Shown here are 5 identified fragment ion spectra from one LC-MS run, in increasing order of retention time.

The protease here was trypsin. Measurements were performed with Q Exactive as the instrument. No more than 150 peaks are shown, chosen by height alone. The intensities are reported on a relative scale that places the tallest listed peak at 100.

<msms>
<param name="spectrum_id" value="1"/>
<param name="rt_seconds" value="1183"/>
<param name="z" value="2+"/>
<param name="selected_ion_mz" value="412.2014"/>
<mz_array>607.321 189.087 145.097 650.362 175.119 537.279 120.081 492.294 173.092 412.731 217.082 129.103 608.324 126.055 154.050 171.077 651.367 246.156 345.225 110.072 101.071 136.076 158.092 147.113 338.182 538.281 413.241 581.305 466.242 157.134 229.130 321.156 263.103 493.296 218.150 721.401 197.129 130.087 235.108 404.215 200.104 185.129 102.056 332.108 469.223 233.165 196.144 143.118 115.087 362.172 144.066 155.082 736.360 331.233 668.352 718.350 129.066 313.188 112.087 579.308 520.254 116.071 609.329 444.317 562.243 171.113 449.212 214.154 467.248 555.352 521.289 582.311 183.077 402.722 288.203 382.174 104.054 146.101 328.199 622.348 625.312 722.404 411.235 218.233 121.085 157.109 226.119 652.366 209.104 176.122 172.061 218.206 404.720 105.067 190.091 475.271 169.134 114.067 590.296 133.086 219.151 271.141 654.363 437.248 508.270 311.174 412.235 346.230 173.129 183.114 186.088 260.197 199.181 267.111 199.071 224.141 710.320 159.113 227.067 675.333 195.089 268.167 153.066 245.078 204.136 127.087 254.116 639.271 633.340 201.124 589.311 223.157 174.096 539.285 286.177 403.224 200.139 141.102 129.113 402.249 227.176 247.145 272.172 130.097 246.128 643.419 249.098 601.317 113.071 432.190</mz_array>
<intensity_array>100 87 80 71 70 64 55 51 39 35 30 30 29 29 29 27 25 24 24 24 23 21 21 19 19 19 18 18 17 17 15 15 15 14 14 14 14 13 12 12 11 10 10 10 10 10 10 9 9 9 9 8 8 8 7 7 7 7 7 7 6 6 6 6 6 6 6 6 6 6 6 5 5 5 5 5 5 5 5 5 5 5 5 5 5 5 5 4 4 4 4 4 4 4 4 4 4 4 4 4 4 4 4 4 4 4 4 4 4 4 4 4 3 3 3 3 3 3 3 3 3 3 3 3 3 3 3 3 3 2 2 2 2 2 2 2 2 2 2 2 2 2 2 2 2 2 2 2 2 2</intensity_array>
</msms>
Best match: SEDFVAR (prob. 0.99)
Chemical formula: C35H54N10O13
Marked peaks:
ion	m/z
immonium E	102.056
immonium R-NH3	112.087
immonium F	120.081
immonium F M+1	121.085
immonium R	129.113
y1-H2O	157.109
y1-NH3	158.092
y1	175.119
y1 M+1	176.122
a2	189.087
a2 M+1	190.091
b2-H2O	199.071
b2	217.082
y2-NH3	229.130
y2	246.156
y3-NH3	328.199
b3	332.108
y3	345.225
y3 M+1	346.230
internal DFV	362.172
y4-NH3	475.271
y4	492.294
y4 M+1	493.296
y5-H2O	589.311
y5-NH3	590.296
y5	607.321
y5 M+1	608.324
y5 M+2	609.329
y6-H2O	718.350
y6	736.360
Further peaks fit a co-eluting peptide: TALAQYR (2+), giving b2 173.092, b3 286.177, y2 338.182, y3 466.242, y4 537.279, y5 650.362, y6 721.401

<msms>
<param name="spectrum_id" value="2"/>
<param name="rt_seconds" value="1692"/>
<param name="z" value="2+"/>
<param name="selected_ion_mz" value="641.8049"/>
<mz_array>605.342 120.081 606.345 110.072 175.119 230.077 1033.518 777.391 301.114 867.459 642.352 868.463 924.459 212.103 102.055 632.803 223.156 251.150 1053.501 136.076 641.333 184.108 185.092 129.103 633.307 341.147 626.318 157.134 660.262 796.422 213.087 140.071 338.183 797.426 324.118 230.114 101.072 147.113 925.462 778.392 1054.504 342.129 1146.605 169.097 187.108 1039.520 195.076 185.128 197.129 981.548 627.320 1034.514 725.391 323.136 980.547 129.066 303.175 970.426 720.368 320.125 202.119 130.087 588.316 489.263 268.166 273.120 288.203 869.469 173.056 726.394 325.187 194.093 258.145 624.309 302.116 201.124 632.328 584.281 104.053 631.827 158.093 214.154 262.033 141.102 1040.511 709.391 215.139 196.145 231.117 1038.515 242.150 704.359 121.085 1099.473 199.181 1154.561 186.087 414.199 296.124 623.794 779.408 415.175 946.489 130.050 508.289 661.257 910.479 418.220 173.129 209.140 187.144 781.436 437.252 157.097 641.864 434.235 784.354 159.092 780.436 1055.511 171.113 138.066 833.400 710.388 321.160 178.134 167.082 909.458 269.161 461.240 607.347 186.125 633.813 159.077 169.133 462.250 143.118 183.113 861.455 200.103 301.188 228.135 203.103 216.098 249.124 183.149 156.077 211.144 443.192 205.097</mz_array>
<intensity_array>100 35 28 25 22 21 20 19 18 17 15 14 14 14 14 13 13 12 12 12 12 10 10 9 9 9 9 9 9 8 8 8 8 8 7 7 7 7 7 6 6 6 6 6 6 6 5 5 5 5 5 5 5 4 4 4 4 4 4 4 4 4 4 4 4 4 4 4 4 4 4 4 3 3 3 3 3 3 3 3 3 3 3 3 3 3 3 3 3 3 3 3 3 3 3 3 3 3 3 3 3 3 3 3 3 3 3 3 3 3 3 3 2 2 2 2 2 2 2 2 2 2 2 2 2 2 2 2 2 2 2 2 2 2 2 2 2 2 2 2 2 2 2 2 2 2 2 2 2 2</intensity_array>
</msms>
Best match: QTEFGDPAVYR (prob. 0.90)
Chemical formula: C57H83N15O19
Marked peaks:
ion	m/z
a1	101.072
immonium E	102.055
immonium F	120.081
immonium F M+1	121.085
immonium Y	136.076
internal PA-CO	141.102
internal AV-CO	143.118
y1-NH3	158.093
internal PA	169.097
internal AV	171.113
y1	175.119
a2	202.119
internal FG	205.097
b2-H2O	212.103
b2-NH3	213.087
b2	230.114
b2 M+1	231.117
internal PAV	268.166
y5(2+)	303.175
internal FGD	320.125
y2-NH3	321.160
y2	338.183
b3-H2O	341.147
b3-NH3	342.129
y3	437.252
y4	508.289
y5-NH3	588.316
y5	605.342
y5 M+1	606.345
y5 M+2	607.347
p-H2O(2+)	632.803
p-H2O(2+) M+1	633.307
p-H2O(2+) M+2	633.813
b6-H2O	660.262
y6	720.368
y7	777.391
y7 M+1	778.392
y8	924.459
y8 M+1	925.462
y9	1053.501
y9 M+1	1054.504
y9 M+2	1055.511
Further peaks fit a co-eluting peptide: DGGAIAAVHAGWR (2+), giving b2 173.056, b3 230.077, b4 301.114, b5 414.199, y3 418.220, y5 626.318, y6 725.391, y7 796.422, y8 867.459, y9 980.547

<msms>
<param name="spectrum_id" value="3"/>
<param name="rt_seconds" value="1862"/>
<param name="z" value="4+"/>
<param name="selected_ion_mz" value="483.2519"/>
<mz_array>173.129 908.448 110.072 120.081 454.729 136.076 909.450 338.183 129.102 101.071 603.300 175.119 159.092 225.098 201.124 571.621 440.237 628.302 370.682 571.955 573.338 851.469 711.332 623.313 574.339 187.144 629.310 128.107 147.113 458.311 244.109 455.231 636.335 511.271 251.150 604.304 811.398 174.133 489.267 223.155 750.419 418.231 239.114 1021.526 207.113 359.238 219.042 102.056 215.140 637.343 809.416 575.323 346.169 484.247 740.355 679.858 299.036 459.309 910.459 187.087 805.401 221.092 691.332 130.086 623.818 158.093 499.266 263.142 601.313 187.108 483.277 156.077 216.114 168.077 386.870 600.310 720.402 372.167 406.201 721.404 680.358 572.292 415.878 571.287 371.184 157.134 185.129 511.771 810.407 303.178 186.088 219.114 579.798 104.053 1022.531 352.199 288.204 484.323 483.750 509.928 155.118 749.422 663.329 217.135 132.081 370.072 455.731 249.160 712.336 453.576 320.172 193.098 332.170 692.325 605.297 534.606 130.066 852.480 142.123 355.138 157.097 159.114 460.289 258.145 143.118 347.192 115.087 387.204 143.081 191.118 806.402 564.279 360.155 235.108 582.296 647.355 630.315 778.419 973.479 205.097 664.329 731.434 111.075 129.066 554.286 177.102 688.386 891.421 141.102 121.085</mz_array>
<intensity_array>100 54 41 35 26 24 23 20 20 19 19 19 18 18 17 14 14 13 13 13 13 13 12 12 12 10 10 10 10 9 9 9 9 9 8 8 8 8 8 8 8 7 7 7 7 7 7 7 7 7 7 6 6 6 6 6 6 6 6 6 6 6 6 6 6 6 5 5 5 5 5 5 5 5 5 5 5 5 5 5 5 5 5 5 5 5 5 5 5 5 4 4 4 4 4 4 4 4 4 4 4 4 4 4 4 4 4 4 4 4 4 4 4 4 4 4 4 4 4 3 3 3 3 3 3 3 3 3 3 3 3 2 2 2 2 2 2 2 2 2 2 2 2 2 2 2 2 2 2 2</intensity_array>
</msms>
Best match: TVQGWLSHLPAHYHQR (prob. 0.99)
Chemical formula: C88H128N28O22
Marked peaks:
ion	m/z
immonium Q	101.071
immonium H	110.072
immonium H M+1	111.075
immonium Y	136.076
y1-NH3	158.093
immonium W	159.092
a2	173.129
a2 M+1	174.133
y1	175.119
internal QG	186.088
b2	201.124
internal GW-CO	216.114
internal HL-CO	223.155
internal SH	225.098
internal GW	244.109
internal HL	251.150
y2	303.178
internal LSH-H2O	320.172
internal LSH	338.183
y5(2+)	370.682
y5(2+) M+1	371.184
internal QGW	372.167
y9(3+)	386.870
internal WLS	387.204
y6(2+)	406.201
y10(3+)	415.878
y3	440.237
y11(3+)	453.576
y7(2+)	454.729
y7(2+) M+1	455.231
y7(2+) M+2	455.731
y8(2+)	511.271
y8(2+) M+1	511.771
y13(3+)	534.606
y9-NH3(2+)	571.287
y9(2+)	579.798
y4	603.300
y4 M+1	604.304
y10(2+)	623.313
y10(2+) M+1	623.818
y11(2+)	679.858
y11(2+) M+1	680.358
y5	740.355
b14-H2O(2+)	805.401
y6	811.398
y7-NH3	891.421
y7	908.448
y7 M+1	909.450
y7 M+2	910.459
y8	1021.526
y8 M+1	1022.531
Further peaks fit a co-eluting peptide: THLTEEVFAAAEK (3+), giving y1 147.113, b2 239.114, y3 347.192, b3 352.199, y4 418.231, y5 489.267, y6 636.335, b6 711.332

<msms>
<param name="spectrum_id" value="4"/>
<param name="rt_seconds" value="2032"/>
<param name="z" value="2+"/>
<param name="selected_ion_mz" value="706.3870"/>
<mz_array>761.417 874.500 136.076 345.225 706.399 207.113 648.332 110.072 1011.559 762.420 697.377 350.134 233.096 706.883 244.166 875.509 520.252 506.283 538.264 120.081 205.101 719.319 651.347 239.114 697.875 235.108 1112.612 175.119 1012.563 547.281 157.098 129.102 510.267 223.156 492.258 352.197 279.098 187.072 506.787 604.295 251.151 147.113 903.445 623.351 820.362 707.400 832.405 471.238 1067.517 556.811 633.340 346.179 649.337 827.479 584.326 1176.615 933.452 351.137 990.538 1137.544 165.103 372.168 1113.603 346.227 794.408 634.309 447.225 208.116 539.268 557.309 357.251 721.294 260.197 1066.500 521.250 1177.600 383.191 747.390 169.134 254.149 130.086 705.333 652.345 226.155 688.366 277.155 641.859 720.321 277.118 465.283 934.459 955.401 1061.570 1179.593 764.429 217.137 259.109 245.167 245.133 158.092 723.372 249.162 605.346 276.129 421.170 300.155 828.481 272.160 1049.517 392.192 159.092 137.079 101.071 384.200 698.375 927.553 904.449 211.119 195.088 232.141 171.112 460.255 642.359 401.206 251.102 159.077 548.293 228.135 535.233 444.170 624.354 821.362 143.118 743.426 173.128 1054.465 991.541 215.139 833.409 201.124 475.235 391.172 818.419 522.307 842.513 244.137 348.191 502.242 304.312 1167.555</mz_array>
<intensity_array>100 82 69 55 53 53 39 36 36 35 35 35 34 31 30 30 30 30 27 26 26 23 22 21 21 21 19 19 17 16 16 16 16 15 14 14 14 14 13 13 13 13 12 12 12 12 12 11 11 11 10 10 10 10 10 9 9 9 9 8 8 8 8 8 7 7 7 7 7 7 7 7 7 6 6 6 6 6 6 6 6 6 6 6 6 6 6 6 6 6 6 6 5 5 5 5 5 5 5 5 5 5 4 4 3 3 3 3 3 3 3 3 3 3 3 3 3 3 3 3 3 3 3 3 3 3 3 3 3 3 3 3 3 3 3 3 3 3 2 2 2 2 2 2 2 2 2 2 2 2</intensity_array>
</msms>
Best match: EGITHIITSDLGR (prob. 0.90)
Chemical formula: C60H102N18O21
Marked peaks:
ion	m/z
immonium H	110.072
internal GI-CO	143.118
y1-NH3	158.092
a2	159.077
internal GI	171.112
y1	175.119
b2	187.072
internal TH-CO	211.119
internal IT	215.139
internal HI-CO	223.156
y2	232.141
internal TH	239.114
internal HI	251.151
a3	272.160
b3	300.155
y3	345.225
y3 M+1	346.227
internal ITH	352.197
b4-H2O	383.191
b4	401.206
y4	460.255
internal ITHI	465.283
y9(2+)	506.283
y9(2+) M+1	506.787
a5	510.267
b5-H2O	520.252
b5	538.264
b5 M+1	539.268
y5	547.281
y10-NH3(2+)	548.293
y10(2+)	556.811
y10(2+) M+1	557.309
a6	623.351
a6 M+1	624.354
b6-H2O	633.340
y12(2+)	641.859
y12(2+) M+1	642.359
y6	648.332
y6 M+1	649.337
b6	651.347
b6 M+1	652.345
p-H2O(2+)	697.377
p-H2O(2+) M+1	697.875
p-H2O(2+) M+2	698.375
y7	761.417
y7 M+1	762.420
b7	764.429
y8	874.500
y8 M+1	875.509
y9	1011.559
y9 M+1	1012.563
b10-H2O	1049.517
y10	1112.612

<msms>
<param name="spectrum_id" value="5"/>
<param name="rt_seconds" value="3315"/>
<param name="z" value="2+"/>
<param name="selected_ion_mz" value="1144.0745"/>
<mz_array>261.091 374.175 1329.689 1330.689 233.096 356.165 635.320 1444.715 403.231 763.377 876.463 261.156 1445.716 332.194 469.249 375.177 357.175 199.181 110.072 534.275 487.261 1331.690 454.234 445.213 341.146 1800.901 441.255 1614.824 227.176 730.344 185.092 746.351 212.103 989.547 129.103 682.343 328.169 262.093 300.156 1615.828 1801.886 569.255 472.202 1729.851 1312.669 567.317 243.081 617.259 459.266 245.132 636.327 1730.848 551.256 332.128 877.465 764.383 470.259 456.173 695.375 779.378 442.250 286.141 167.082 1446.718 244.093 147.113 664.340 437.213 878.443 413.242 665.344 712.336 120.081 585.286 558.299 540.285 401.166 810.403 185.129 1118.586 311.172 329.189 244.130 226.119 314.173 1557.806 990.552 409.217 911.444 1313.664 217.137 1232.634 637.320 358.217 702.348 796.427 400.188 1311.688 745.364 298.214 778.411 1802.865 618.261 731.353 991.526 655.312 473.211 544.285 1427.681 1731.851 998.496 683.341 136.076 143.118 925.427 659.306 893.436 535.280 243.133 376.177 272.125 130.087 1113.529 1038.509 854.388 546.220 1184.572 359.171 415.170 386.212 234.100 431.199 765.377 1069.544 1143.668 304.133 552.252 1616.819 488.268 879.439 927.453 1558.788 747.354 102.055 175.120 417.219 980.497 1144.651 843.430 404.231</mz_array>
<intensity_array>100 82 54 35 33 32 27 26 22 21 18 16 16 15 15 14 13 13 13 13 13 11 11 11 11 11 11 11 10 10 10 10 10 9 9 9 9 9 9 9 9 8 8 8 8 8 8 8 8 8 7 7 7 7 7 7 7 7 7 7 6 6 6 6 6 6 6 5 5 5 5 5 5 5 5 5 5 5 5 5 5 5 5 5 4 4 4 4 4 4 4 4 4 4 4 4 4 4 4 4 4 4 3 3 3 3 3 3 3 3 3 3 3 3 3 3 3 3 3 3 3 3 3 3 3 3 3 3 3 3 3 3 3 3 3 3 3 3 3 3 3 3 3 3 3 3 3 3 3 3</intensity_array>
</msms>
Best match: EMLIADGIDPNELLQTMAANK (prob. 0.99)
Chemical formula: C97H163N25O34S2
Marked peaks:
ion	m/z
a1	102.055
y1-H2O	129.103
y1-NH3	130.087
y1	147.113
internal IA	185.129
internal LI-CO	199.181
internal PN	212.103
internal ML-CO	217.137
internal LI	227.176
a2	233.096
a2 M+1	234.100
b2-H2O	243.081
internal EL	243.133
internal NE	244.093
y2-NH3	244.130
internal ML	245.132
b2	261.091
y2	261.156
b2 M+1	262.093
internal DGI	286.141
internal LIA	298.214
internal IAD	300.156
internal TMA	304.133
y3	332.194
internal PNE	341.146
b3-H2O	356.165
internal NEL	357.175
internal MLI	358.217
b3	374.175
b3 M+1	375.177
b3 M+2	376.177
internal DGID	401.166
y4	403.231
y4 M+1	404.231
internal LIAD	413.242
internal PNEL	454.234
internal DPNE	456.173
a4	459.266
b4-H2O	469.249
internal NELL	470.259
b4	487.261
b4 M+1	488.268
y5	534.275
y5 M+1	535.280
b5-H2O	540.285
b5	558.299
internal PNELL	567.317
y6	635.320
y6 M+1	636.327
b6-H2O	655.312
internal PNELLQ	695.375
a7	702.348
b7-H2O	712.336
b7	730.344
b7 M+1	731.353
y7-H2O	745.364
y7-NH3	746.351
y7-NH3 M+1	747.354
y7	763.377
y7 M+1	764.383
b8	843.430
y8	876.463
y8 M+1	877.465
y9	989.547
y9 M+1	990.552
y10	1118.586
y11	1232.634
y12-H2O	1311.688
y12-NH3	1312.669
y12-NH3 M+1	1313.664
y12	1329.689
y12 M+1	1330.689
y12 M+2	1331.690
y13-NH3	1427.681
y13	1444.715
y13 M+1	1445.716
y13 M+2	1446.718
y14	1557.806
y15	1614.824
y15 M+1	1615.828
y15 M+2	1616.819
y16	1729.851
y16 M+1	1730.848
y16 M+2	1731.851
y17	1800.901